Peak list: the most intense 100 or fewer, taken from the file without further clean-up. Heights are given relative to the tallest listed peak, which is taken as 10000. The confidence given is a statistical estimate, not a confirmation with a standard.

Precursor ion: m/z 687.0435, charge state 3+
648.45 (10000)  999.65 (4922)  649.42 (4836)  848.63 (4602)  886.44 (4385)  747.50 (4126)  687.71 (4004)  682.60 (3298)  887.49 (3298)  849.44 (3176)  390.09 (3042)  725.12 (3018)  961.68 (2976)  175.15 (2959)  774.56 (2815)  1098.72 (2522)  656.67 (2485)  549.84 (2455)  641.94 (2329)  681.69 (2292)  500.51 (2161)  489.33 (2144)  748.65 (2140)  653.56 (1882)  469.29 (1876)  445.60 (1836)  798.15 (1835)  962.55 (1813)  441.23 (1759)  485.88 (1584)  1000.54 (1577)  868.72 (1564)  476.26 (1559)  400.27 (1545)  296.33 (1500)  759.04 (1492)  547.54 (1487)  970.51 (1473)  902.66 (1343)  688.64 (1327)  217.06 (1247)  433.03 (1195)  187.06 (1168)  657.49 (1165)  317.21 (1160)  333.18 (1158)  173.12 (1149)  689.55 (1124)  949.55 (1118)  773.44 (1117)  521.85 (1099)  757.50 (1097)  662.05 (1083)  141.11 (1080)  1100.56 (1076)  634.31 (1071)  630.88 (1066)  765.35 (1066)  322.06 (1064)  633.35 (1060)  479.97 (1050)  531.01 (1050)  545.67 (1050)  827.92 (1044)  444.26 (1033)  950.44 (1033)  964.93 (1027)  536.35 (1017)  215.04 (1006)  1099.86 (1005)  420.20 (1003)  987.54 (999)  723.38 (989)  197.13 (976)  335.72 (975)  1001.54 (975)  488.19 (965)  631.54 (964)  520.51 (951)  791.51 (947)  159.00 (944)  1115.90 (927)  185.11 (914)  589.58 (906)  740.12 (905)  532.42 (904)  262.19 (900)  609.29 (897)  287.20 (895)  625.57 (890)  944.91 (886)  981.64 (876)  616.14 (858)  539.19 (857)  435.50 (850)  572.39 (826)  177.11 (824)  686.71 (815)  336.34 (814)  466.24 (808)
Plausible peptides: {"LPEGTTATDLVLTVTQMLR": "fairly high, 90%"}
Calculated mass: 2058.1031 Da
Bond coverage: 7 of 18
Neutral mass: 2058.109 Da
Order not fixed by the main ion series: L1-L10, Q16-L18
Interpreted peaks: 175.15 -> y1 | 547.54 -> y4 | 648.45 -> y5 | 747.50 -> y6 | 848.63 -> y7 | 961.68 -> y8 | 531.01 -> y9^2 | 999.65 -> b10 | 500.51 -> b10^2 | 1098.72 -> b11 | 549.84 -> b11^2 | 886.44 -> b9 or b17^2 | 649.42 -> y5 iso1 | 748.65 -> y6 iso1 | 849.44 -> y7 iso1 | 962.55 -> y8 iso1 | 1000.54 -> b10 iso1 | 1099.86 -> b11 iso1

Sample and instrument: Source organism: Methylorubrum extorquens PA1. Sample details: strain: PA1; material: bacterial cells. The peptides result from digestion with trypsin. Acquisition details: instrument Orbitrap Fusion, fragmentation HCD. Fragment m/z values are accurate only to about 0.5.